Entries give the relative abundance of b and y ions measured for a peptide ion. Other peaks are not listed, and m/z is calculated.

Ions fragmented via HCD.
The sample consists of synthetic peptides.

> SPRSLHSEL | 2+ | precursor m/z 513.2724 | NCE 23
132.1019 7 [y1+] / 261.1445 40 [y2+] / 339.6877 125 [b6++] / 341.1932 11 [b3+]
348.1765 134 [y3+] / 383.2037 228 [b7++] / 428.2252 11 [b4+] / 447.7250 999 [b8++]
469.7563 20 [y8++] / 485.2354 71 [y4+] / 541.3093 85 [b5+] / 678.3682 369 [b6+]
685.3515 14 [y6+] / 765.4002 87 [b7+] / 894.4428 9 [b8+]

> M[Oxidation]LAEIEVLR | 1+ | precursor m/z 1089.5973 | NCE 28
175.1190 999 [y1+] / 387.2714 251 [y3+] / 629.3981 433 [y5+] / 802.4015 297 [b7+]
829.4778 148 [y7+] / 915.4856 280 [b8+]

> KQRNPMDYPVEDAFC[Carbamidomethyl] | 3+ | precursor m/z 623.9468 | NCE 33
179.0485 999 [y1+] / 326.1169 172 [y2+] / 378.2027 4 [b6++] / 413.2619 7 [b3+]
435.7162 37 [b7++] / 517.2478 108 [b8++] / 527.3049 25 [b4+] / 565.7742 71 [b9++]
615.3084 104 [b10++] / 679.8297 46 [b11++] / 737.3432 170 [b12++] / 755.3981 14 [b6+]
772.8618 90 [b13++] / 846.3959 19 [b14++] / 870.4250 114 [b7+] / 1033.4884 82 [b8+]
1229.6095 7 [b10+] / 1473.6791 7 [b12+]

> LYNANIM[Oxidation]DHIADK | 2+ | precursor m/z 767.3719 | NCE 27
147.1128 222 [y1+] / 262.1397 234 [y2+] / 277.1547 415 [b2+] / 333.1768 807 [y3+]
391.1976 522 [b3+] / 462.2347 268 [b4+] / 583.3198 292 [y5+] / 629.2982 999 [y11++]
689.3617 219 [b6+] / 710.8299 351 [y12++] / 845.3822 450 [y7+] / 958.4662 493 [y8+]
1072.5092 637 [y9+] / 1143.5463 495 [y10+] / 1201.5670 297 [b10+] / 1257.5892 508 [y11+]
1272.6041 310 [b11+]

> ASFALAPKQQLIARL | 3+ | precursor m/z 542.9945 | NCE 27
132.1019 8 [y1+] / 159.0764 105 [b2+] / 236.6657 12 [y4++] / 288.2030 20 [y2+]
293.2078 5 [y5++] / 306.1448 246 [b3+] / 357.2371 4 [y6++] / 359.2401 103 [y3+]
377.1819 202 [b4+] / 421.2664 7 [y7++] / 457.7584 5 [b9++] / 472.3242 187 [y4+]
485.3138 90 [y8++] / 490.2660 49 [b5+] / 521.7877 14 [b10++] / 533.8402 999 [y9++]
561.3031 20 [b6+] / 569.3588 679 [y10++] / 578.3297 7 [b11++] / 585.4083 81 [y5+]
625.9008 574 [y11++] / 661.4194 454 [y12++] / 713.4669 48 [y6+] / 734.9536 169 [y13++]
748.4408 2 [b14++] / 778.4696 38 [y14++] / 841.5254 59 [y7+] / 914.5094 7 [b9+]
969.6204 13 [y8+] / 1042.5680 13 [b10+] / 1066.6731 39 [y9+] / 1137.7102 6 [y10+]
1155.6521 3 [b11+]

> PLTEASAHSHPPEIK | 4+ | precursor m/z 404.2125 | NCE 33
147.1128 999 [y1+] / 211.1441 369 [b2+] / 260.1969 568 [y2+] / 292.1761 525 [y5++]
312.1918 184 [b3+] / 339.1822 95 [y9+++] / 368.1928 97 [y10+++] / 404.2034 864 [b8++]
441.2344 170 [b4+] / 472.7511 194 [y8++] / 486.2922 449 [y4+] / 551.7856 154 [y10++]
583.3450 968 [y5+] / 587.3042 312 [y11++] / 651.8255 132 [y12++] / 702.3493 83 [y13++]
807.4359 144 [y7+]

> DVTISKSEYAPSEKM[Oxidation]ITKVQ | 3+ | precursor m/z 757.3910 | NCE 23
147.0764 845 [y1+] / 215.1026 408 [b2+] / 246.1448 635 [y2+] / 316.1503 703 [b3+]
374.2398 182 [y3+] / 429.2344 259 [b4+] / 432.2546 219 [y7++] / 475.2875 209 [y4+]
496.7759 42 [y8++] / 516.2664 239 [b5+] / 547.7719 49 [b10++] / 588.3715 162 [y5+]
588.8183 908 [y10++] / 624.3369 143 [y11++] / 644.3614 70 [b6+] / 705.8685 185 [y12++]
731.3934 52 [b7+] / 735.4069 414 [y6+] / 770.3898 157 [y13++] / 813.9058 677 [y14++]
841.9008 147 [b15++] / 860.4360 194 [b8+] / 863.5019 67 [y7+] / 877.9533 358 [y15++]
898.4427 112 [b16++] / 921.4693 999 [y16++] / 948.9666 188 [b17++] / 978.0114 247 [y17++]
1013.0141 461 [b18++] / 1023.4993 143 [b9+] / 1028.5352 429 [y18++] / 1062.5483 378 [b19++]
1094.5364 302 [b10+] / 1176.6293 137 [y10+] / 1407.6638 41 [b13+]

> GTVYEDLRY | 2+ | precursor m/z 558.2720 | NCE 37
159.0764 124 [b2+] / 182.0812 76 [y1+] / 258.1448 29 [b3+] / 338.1823 64 [y2+]
451.2664 990 [y3+] / 566.2933 273 [y4+] / 695.3359 709 [y5+] / 858.3992 999 [y6+]
957.4677 178 [y7+]

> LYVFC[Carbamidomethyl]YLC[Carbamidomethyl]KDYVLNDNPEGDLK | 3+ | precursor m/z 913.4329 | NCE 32
260.1969 332 [y2+] / 277.1547 999 [b2+] / 376.2231 285 [b3+] / 432.2453 234 [y4+]
658.3406 650 [y6+] / 681.8147 160 [b10++] / 683.3221 127 [b5+] / 772.3835 277 [y7+]
810.3992 106 [y14++] / 887.4105 191 [y8+] / 1001.4534 428 [y9+] / 1028.4883 99 [y17++]
1114.5375 434 [y10+] / 1182.0377 110 [y19++] / 1182.5374 90 [b19++] / 1213.6060 130 [y11+]
1231.5720 155 [y20++] / 1362.6221 196 [b10+] / 1525.6854 112 [b11+]